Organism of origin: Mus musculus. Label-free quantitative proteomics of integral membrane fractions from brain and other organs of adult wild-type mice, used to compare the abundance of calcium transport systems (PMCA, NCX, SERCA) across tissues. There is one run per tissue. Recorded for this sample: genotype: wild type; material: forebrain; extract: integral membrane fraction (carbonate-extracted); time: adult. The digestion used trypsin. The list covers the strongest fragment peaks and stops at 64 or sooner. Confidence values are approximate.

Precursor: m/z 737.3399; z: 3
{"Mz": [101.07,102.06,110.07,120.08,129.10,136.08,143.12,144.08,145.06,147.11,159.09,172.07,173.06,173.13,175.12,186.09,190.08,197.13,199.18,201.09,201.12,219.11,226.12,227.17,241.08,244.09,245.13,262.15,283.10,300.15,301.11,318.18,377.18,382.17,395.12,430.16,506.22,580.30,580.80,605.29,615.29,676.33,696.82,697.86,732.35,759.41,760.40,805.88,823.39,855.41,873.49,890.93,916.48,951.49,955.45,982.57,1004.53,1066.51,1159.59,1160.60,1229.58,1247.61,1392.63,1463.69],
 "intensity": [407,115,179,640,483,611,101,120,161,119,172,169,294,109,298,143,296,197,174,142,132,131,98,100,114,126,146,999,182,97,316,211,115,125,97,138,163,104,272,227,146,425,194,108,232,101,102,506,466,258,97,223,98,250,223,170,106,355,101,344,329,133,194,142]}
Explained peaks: y1 +R 175.12, y2 +S 262.15, y3 +D 377.18, y4 +E 506.22, y5 +V 605.29, y6 +A 676.33, y7 +F 823.39, y8 +K 951.49, y9 +D 1066.51, y10 +Y 1229.58, y10^2 615.29, y11 +Y 1392.63, y11^2 696.82, y12 +A 1463.69, y12^2 732.35, y13^2 +F 805.88, y14^2 +V 855.41, y15^2 +A 890.93, y16^2 +E 955.45, b2 +DG 173.06, b3 +Q 301.11, b4 +E 430.16, y2-NH3 245.13, b3-H2O 283.10, a2 145.06, GQ internal 186.09, EA internal 201.09, FA internal 219.11, EAV internal 300.15, AVF internal 318.18, FAY internal 382.17, Q immonium 101.07, E immonium 102.06, F immonium 120.08, Y immonium 136.08
Peptide candidates:
- DGQEAVFAYYDKFAVEDSR | 0.99
Chemical formula: C99H140N24O34; Theoretical neutral mass: 2208.9964 Da; Mass error: +0.7 ppm; Explained intensity: 68%